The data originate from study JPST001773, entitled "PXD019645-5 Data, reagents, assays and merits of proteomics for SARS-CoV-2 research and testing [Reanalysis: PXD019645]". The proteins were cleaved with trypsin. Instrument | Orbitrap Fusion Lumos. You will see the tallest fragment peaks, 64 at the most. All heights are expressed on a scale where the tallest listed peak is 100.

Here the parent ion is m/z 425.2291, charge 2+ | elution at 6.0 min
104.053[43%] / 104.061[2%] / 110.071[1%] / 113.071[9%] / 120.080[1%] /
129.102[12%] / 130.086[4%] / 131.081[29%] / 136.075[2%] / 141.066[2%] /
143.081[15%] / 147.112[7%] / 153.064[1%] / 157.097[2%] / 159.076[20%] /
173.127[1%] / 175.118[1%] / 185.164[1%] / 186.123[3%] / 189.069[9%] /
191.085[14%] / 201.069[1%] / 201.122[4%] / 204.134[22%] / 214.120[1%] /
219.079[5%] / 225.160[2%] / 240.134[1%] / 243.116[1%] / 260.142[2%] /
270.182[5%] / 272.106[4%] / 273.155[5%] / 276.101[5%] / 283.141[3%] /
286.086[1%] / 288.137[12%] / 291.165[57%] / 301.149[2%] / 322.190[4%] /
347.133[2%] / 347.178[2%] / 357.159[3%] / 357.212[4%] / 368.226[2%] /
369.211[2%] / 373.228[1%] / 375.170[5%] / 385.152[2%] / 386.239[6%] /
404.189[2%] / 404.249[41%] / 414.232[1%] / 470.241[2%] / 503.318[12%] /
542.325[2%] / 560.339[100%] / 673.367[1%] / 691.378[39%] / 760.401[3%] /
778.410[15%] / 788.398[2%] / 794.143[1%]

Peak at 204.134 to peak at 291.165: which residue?
Gap 87.031: serine (S), residue mass 87.032.

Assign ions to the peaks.
104.05 Imm-M; 129.10 y1-H2O; 130.09 y1-NH3; 131.08 a2; 141.07 b2-H2O; 147.11 y1; 157.10 internal GV; 159.08 b2; 173.13 internal LS-CO; 186.12 y2-H2O; 189.07 internal MG; 191.09 internal SM-CO; 201.07 internal SM-H2O; 201.12 internal LS; 204.13 y2; 219.08 internal SM; 270.18 internal GVL; 272.11 b3-H2O; 273.16 y3-H2O; 276.10 internal SMG; 288.14 internal MGV; 291.17 y3; 347.13 b4; 357.21 internal GVLS; 375.17 internal SMGV; 386.24 y4-H2O; 404.25 y4; 503.32 y5; 542.33 y6-H2O; 560.34 y6; 673.37 y7-H2O; 691.38 y7; 760.40 y8-H2O; 778.41 y8

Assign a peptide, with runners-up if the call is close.
ASMGVLSGK - 99%